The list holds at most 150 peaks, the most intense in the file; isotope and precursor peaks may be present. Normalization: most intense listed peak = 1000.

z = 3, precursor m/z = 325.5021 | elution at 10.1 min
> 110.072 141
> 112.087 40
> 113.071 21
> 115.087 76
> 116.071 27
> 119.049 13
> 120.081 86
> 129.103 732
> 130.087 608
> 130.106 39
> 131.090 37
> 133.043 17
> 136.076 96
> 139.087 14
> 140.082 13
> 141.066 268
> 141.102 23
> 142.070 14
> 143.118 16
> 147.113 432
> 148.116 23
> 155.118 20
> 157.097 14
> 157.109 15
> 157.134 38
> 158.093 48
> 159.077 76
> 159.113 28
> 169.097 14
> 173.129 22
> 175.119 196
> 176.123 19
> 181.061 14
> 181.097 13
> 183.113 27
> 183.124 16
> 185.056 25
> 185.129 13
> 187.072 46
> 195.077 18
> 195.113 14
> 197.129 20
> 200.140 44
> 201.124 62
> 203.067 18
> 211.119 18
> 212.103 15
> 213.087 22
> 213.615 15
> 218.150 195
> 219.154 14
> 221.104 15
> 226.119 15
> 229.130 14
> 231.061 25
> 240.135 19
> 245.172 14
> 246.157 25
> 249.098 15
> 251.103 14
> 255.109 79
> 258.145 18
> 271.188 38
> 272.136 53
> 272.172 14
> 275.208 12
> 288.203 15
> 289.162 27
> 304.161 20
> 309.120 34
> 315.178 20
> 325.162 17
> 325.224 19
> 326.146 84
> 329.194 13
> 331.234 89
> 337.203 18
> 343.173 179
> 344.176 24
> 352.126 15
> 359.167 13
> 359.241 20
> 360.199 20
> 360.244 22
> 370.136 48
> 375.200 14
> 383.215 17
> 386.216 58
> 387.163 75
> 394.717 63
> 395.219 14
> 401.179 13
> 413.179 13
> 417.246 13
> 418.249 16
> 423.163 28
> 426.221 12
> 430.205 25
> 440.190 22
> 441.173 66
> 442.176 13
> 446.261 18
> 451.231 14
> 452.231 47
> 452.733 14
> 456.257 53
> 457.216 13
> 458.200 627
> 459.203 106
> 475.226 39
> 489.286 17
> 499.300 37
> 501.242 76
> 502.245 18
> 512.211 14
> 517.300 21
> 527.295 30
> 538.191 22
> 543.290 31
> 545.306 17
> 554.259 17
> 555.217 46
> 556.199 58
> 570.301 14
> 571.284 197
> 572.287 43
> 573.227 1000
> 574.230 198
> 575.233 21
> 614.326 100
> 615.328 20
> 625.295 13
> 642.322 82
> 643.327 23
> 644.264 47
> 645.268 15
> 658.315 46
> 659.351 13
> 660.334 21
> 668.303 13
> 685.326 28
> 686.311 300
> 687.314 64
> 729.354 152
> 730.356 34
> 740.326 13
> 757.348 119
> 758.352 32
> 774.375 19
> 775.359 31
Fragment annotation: 147.113 is y1 +K, 218.150 is y2 +A, 331.234 is y3 +L, 446.261 is y4 +D, 517.300 is y5 +A, 337.203 is y6++ +R, 394.717 is y7++ +D, 452.231 is y8++ +D, 187.072 is b2 +AD, 458.200 is b4 +DR, 644.264 is b6 +AD, 757.348 is b7 +L, 129.103 is y1-H2O, 130.087 is y1-NH3, 200.140 is y2-H2O, 201.124 is y2-NH3, 440.190 is b4-H2O, 441.173 is b4-NH3, 512.211 is b5-NH3, 740.326 is b7-NH3, 159.077 is a2, 430.205 is a4, 729.354 is a7, 343.173 is internal DRA, 387.163 is internal DDR, 456.257 is internal RADL, 112.087 is Imm-R-NH3, 130.106 is y1-H2O 13C, 131.090 is y1-NH3 13C, 148.116 is y1 13C, 219.154 is y2 13C, 344.176 is internal DRA 13C, 395.219 is y7++ 13C, 442.176 is b4-NH3 13C, 452.733 is y8++ 13C, 459.203 is b4 13C, 645.268 is b6 13C, 730.356 is a7 13C, 758.352 is b7 13C
First choice: ADDRADLAK, probability 0.99
Precursor error: +1.6 ppm
Share of listed intensity explained: 45%
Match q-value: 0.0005
Measured neutral mass: 973.484 Da
Residues whose order the peaks leave open: none

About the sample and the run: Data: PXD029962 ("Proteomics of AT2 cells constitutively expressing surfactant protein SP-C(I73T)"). Organism of origin: Mus musculus. The sample: strain: C57BL/6J; material: isolated lung alveolar type 2 cells; genotype: wild type (WT/CreERT). Peptides were generated by digestion with trypsin. Tandem mass spectra were obtained on Q Exactive HF by means of HCD fragmentation.